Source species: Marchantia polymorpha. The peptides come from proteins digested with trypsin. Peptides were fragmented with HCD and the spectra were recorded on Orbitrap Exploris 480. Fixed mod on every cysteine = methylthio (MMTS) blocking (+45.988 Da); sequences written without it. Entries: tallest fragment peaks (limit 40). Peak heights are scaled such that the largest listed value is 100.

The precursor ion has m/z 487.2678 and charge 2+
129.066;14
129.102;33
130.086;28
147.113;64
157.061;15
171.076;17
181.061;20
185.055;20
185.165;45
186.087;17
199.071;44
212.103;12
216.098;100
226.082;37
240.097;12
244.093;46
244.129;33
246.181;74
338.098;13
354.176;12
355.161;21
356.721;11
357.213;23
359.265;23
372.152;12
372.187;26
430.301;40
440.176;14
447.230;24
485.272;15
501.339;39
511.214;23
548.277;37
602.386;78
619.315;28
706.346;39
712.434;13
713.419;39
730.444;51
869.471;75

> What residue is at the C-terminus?
Residue: lysine (K).

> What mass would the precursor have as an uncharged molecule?
By the relation M = (m/z − 1.00728) × 2, M is 972.521 Da.

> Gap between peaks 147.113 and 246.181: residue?
The gap comes to 99.068. The residue that fits is valine (V), residue mass 99.068.

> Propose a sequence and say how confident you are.
NEQTAAIVK
Assignment confidence: 0.99
Other possibilities: none

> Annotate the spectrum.
y1	147.113
y2	246.181
y3	359.265
y4	430.301
y5	501.339
y6	602.386
y7	730.444
b2	244.093
b3	372.152
y1-H2O	129.102
y1-NH3	130.086
y7-H2O	712.434
y7-NH3	713.419
y7-H2O++	356.721
y7-NH3++	357.213
b2-H2O	226.082
a2	216.098
int. TAA	244.129
int. QTAA	372.187

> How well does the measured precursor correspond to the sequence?
The theoretical value, m/z 487.2693, yields a relative error of -3.0 ppm.

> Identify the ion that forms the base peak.
It is a2 at m/z 216.098: the first 2 residues (NE), charge 1+, minus CO.

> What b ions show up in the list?
b2 and b3.